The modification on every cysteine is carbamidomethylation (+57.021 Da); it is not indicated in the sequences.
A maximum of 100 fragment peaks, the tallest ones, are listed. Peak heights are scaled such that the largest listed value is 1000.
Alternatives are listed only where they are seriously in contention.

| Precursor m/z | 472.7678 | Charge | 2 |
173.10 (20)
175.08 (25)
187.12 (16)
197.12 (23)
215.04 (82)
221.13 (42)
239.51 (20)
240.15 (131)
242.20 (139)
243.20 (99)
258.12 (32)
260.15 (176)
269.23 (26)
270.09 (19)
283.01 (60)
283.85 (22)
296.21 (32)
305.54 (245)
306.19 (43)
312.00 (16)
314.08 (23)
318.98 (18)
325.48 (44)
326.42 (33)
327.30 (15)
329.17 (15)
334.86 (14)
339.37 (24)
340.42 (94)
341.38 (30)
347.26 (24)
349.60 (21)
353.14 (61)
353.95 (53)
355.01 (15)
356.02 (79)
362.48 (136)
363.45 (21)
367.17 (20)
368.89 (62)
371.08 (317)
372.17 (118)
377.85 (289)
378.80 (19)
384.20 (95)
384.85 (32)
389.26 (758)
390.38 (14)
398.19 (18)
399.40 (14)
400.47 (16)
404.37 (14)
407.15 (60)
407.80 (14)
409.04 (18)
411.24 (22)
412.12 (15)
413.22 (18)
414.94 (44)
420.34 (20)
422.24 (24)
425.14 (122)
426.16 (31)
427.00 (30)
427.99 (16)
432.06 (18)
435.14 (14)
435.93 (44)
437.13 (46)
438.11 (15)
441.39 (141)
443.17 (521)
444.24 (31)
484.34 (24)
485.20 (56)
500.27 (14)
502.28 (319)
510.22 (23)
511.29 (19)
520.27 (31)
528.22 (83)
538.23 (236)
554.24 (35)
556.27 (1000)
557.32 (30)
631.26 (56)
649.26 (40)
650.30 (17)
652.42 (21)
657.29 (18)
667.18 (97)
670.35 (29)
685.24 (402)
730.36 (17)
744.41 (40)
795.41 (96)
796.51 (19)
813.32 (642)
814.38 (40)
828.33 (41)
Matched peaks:
| m/z | ion |
|---|---|
| 173.10 | a2 |
| 260.15 | y2 |
| 296.21 | b3-H2O |
| 314.08 | b3 |
| 389.26 | y3 |
| 390.38 | y3 iso1 |
| 425.14 | b4-H2O |
| 426.16 | b4-H2O iso1 |
| 443.17 | b4 |
| 444.24 | b4 iso1 |
| 485.20 | y4-NH3 |
| 502.28 | y4 |
| 538.23 | b5-H2O |
| 556.27 | b5 |
| 557.32 | b5 iso1 |
| 631.26 | y5 |
| 685.24 | b6 |
| 744.41 | y6 |
| 795.41 | b7-H2O |
| 796.51 | b7-H2O iso1 |
| 813.32 | b7 |
What it could be: {"LSLEIEQL": "99%"}
Modified residues: none; Molecular formula: C42H73N9O15; Theoretical neutral mass: 943.5226 Da; Share of listed intensity explained: 55%; Neutral mass: 943.521 Da

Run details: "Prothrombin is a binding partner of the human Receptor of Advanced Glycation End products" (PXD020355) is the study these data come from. The biological material was derived from Homo sapiens. Sample details: material: plasma; extract: pull-down eluate, SDS-PAGE gel band, trypsin and chymotrypsin in-gel digest; fraction: gel spot 63. Digestion enzyme: trypsin. The measurements used LTQ Orbitrap as the mass spectrometer and CID for fragmentation. Fragments were measured at unit resolution, so match them within 0.5 m/z.